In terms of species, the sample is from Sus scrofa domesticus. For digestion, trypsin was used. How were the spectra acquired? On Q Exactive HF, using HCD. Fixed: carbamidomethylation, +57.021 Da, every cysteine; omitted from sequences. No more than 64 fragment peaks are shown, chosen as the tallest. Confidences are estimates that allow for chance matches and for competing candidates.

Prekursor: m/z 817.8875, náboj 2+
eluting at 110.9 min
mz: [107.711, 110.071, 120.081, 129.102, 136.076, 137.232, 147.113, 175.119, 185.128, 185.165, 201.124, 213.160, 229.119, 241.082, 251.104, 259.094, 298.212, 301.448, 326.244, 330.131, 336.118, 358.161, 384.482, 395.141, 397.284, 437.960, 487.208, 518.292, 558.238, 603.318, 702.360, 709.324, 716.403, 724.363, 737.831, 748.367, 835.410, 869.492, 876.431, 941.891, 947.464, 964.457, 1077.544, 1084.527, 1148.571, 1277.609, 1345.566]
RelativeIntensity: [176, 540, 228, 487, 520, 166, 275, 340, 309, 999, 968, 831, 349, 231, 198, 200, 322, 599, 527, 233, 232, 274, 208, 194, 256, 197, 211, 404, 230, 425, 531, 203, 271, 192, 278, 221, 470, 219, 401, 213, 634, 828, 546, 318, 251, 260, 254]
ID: DIEEAIESETSGNLK, probability 99%
Calculated monoisotopic mass: 1633.7683 Da
Precursor mass error: -4.8 ppm
Intensity explained: 34%
Bond coverage: 8 of 14
Measured neutral mass: 1633.760 Da
Residues the ladder does not order: D1-I2, S8-T10, S11-L14
Labelled peaks:
m/z 129.102: y1-H2O
m/z 147.113: y1
m/z 201.124: a2
m/z 229.119: b2
m/z 330.131: internal EEA
m/z 358.161: b3
m/z 487.208: b4
m/z 518.292: y5
m/z 558.238: b5
m/z 835.410: y8
m/z 964.457: y9
m/z 1077.544: y10
m/z 1148.571: y11
m/z 1277.609: y12